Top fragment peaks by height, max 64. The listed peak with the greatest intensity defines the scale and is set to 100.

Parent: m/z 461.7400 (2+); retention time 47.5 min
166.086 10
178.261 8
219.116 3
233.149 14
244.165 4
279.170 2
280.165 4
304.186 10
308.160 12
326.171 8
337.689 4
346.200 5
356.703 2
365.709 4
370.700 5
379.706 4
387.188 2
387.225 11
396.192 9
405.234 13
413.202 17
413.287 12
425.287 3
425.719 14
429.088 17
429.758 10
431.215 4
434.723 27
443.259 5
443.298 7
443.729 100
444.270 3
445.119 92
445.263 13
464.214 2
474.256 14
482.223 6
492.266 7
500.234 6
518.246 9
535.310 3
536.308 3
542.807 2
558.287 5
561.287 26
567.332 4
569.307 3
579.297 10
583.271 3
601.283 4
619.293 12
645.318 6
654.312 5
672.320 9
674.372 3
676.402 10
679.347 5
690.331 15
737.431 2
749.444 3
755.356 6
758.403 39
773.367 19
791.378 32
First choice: ETISSTATL
Probability: 99%
Close rivals: none
Formula: C38H67N9O17; Mass error: -0.0 ppm; Source protein: Inositol-trisphosphate 3-kinase B (ITPKB, P27987); Protein's organism: Homo sapiens; Residues whose order the peaks leave open: E1-I3
Ion assignments:
166.086 10 none
178.261 8 none
219.116 3 none
233.149 14 y2
244.165 4 none
279.170 2 none
280.165 4 none
304.186 10 y3
308.160 12 none
326.171 8 b3-H2O
337.689 4 none
346.200 5 none
356.703 2 none
365.709 4 none
370.700 5 none
379.706 4 none
387.188 2 none
387.225 11 y4-H2O
396.192 9 none
405.234 13 y4
413.202 17 b4-H2O
413.287 12 none
425.287 3 none
425.719 14 none
429.088 17 none
429.758 10 none
431.215 4 b4
434.723 27 none
443.259 5 none
443.298 7 none
443.729 100 none
444.270 3 none
445.119 92 none
445.263 13 none
464.214 2 none
474.256 14 y5-H2O
482.223 6 none
492.266 7 y5
500.234 6 b5-H2O
518.246 9 b5
535.310 3 none
536.308 3 none
542.807 2 none
558.287 5 none
561.287 26 y6-H2O
567.332 4 none
569.307 3 none
579.297 10 y6
583.271 3 none
601.283 4 b6-H2O
619.293 12 b6
645.318 6 none
654.312 5 none
672.320 9 b7-H2O
674.372 3 y7-H2O
676.402 10 none
679.347 5 none
690.331 15 b7
737.431 2 none
749.444 3 none
755.356 6 none
758.403 39 none
773.367 19 b8-H2O
791.378 32 b8

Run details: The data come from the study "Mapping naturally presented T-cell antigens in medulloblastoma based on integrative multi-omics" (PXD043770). The material is from Homo sapiens. The sample: material: brain tumor tissue; clinical group: medulloblastoma; extract: HLA class I immunoprecipitation (W6/32). The samples were not digested with a protease. Instrument: Orbitrap Fusion Lumos, CID.